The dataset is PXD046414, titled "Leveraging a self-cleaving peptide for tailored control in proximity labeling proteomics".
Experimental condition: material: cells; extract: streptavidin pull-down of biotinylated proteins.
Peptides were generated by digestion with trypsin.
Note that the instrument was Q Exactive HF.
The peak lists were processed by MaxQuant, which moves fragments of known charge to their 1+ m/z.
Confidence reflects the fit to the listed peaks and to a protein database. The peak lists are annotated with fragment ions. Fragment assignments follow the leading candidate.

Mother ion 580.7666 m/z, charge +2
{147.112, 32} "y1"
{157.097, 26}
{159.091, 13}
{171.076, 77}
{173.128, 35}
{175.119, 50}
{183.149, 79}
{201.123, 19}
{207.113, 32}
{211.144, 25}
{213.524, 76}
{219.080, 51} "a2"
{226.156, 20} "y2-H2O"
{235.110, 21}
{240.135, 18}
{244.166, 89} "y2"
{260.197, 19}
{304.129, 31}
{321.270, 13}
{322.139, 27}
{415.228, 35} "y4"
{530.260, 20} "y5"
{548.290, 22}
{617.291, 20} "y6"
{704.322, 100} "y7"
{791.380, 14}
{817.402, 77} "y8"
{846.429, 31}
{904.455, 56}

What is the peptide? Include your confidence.
DMPLSSDGNPK
Probability: 99%

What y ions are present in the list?
y1, y2, y4, y5, y6, y7 and y8.

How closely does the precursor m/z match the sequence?
Calculated m/z 580.7662 implies an error of +0.6 ppm.